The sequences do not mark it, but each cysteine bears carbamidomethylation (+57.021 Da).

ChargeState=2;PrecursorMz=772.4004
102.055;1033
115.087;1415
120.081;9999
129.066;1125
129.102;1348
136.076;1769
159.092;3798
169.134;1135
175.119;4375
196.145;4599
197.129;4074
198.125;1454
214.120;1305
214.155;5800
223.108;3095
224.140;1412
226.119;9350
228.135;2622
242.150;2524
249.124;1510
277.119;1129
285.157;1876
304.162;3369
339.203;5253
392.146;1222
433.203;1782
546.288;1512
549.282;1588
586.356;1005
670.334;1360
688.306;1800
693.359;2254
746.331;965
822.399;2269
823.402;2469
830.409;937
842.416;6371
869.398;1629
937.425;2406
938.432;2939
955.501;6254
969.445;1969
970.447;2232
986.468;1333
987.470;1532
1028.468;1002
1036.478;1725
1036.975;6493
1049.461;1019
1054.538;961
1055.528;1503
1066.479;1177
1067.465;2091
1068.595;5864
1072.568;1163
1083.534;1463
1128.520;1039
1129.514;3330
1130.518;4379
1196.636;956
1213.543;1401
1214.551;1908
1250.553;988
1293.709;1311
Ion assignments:
* 175.119 = y1
* 670.334 = y5
* 842.416 = y7
* 955.501 = y8
* 1068.595 = y9
* 1196.636 = y10
* 1293.709 = y11
* 223.108 = a2
* 120.081 = imm F
* 136.076 = imm Y
Call: SYPQLLATFNAYR (prob. 0.99)
Molecular formula: C72H106N18O20
Bonds covered: 7 of 12
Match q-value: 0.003
Source protein: Annexin (DPMN_055249, A0A9D4HQH4)
Protein positions: 202-214
Precursor neutral mass: 1542.786 Da
Further peaks fit a co-eluting peptide: QLPFRGDDGIFEDEFIEER/3 at m/z 771.36, with b2 242.150, y2 304.162, b3 339.203, y3 433.203, y4 546.288, y5 693.359, y6 822.399, y7 937.425, b9 986.468, y9 1213.543

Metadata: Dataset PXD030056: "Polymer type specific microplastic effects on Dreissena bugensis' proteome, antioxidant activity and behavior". Organism: Dreissena rostriformis bugensis. Conditions of this sample: material: digestive gland. Protease: trypsin. The instrument was Q Exactive HF-X.